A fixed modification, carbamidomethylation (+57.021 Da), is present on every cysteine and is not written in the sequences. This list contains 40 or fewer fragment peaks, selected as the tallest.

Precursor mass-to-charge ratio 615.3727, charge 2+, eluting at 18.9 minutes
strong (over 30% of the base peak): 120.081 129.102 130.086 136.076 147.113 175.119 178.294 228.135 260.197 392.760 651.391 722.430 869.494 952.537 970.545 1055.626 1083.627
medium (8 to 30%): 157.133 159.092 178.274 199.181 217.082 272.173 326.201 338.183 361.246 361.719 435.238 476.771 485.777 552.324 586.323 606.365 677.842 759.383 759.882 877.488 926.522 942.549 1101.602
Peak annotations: y1 147.113; y2 260.197; y3 361.246; b5 552.324; b6 651.391; b6^2 326.201; b7 722.430; b7^2 361.719; b8 869.494; b9 970.545; b9^2 485.777; b10 1083.627; y1-H2O 129.102; y1-NH3 130.086; y10-H2O 1055.626; b9-H2O 952.537; b9-H2O^2 476.771; a9 942.549; p-H2O^2 606.365; internal QV 228.135; imm. F 120.081
Candidate peptides:
* RGPLQVAFTIK (prob. 0.99)
Precursor error: +1.3 ppm; Cleavages seen: 6 of 10; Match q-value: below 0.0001; Residues the ladder does not order: R1-Q5

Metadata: The material is from Mus musculus. The sample was digested using trypsin. The measurements used LTQ Orbitrap Elite as the mass spectrometer and HCD for fragmentation.